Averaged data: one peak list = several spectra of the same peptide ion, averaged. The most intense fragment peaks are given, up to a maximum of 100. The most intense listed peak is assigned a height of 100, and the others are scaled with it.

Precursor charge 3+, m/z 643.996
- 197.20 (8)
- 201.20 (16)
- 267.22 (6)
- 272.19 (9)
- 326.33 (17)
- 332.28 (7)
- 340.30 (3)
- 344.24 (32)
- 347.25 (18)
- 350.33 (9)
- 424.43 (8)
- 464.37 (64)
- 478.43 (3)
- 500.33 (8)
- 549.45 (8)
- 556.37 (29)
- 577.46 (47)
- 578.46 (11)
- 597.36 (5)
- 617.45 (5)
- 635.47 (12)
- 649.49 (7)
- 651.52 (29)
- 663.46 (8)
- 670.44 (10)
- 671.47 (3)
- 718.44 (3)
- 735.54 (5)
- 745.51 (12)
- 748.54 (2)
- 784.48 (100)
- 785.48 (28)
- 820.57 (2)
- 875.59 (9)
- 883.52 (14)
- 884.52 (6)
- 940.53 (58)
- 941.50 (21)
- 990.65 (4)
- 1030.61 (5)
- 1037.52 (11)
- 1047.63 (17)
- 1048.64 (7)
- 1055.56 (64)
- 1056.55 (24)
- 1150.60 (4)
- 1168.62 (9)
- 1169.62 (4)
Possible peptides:
1. NLHVLGQIDGVDLDMYK: 0.99
Theoretical neutral mass: 1928.9666 Da
Cleavages seen: 8 of 16
Order not shown by the fragments: N1-V4, G6-Q7, D12-L13, D14-K17
Annotation: 784.48 is y6, 464.37 is b4, 1055.56 is y9, 940.53 is y8, 577.46 is b5, 556.37 is y4, 785.48 is y6 13C, 1056.55 is y9 13C, 941.50 is y8 13C, 347.25 is b3-H2O, 1047.63 is b10, 883.52 is y7, 745.51 is b14²⁺ or b7-NH3, 578.46 is b5 13C, 1037.52 is y9-H2O, 875.59 is b8, 1168.62 is y10, 549.45 is a5, 1048.64 is b10 13C, 884.52 is y7 13C, 617.45 is b6-NH3, 1030.61 is b10-NH3, 1169.62 is y10 13C, 990.65 is b9, 1150.60 is y10-H2O

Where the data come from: Source species: Zea mays. Precursor fragmentation: HCD. Fragment tolerance: 0.5 m/z.